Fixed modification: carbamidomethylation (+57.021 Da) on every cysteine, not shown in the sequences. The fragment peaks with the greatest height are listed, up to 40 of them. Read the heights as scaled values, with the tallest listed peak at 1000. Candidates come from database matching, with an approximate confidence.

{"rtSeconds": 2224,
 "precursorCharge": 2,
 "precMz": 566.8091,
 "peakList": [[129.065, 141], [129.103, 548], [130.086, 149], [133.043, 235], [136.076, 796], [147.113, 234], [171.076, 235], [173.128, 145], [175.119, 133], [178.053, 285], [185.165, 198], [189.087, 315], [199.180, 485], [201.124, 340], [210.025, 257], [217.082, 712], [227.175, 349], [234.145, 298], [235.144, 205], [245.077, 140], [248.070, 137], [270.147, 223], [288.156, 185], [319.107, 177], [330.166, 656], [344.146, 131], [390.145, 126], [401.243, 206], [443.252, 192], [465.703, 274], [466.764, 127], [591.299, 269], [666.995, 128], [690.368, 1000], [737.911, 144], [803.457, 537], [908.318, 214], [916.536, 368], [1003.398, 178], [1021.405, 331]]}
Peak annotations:
mz,ion
147.11,y1+ +K
234.15,y2+ +S
591.30,y5+ +DEL
690.37,y6+ +V
803.46,y7+ +I
916.54,y8+ +L
217.08,b2+ +TD
330.17,b3+ +L
443.25,b4+ +I
129.10,y1-H2O+
130.09,y1-NH3+
189.09,a2+
173.13,internal-LS-CO
199.18,internal-LI-CO
201.12,internal-LS
227.18,internal-LI
245.08,internal-DE
344.15,internal-VDE
Candidate peptides:
#1 TDLIVDELSK (99%)
Share of listed intensity explained: 58%
Cleavages seen: 6 of 9
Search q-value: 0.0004
Taxon: Dictyostelium discoideum
Measured neutral mass: 1131.604 Da
Stretches of unproven order: T1-D2, D6-L8

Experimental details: The analysed material came from Dictyostelium discoideum. Conditions of this sample: strain: AX3; genotype: wild type; treatment: immunoprecipitation with anti-O-Ser-fucose antibody; extract: anti-FOS immunoprecipitate. The protease used was trypsin. Fragment spectra were generated by HCD and measured on Q Exactive Plus.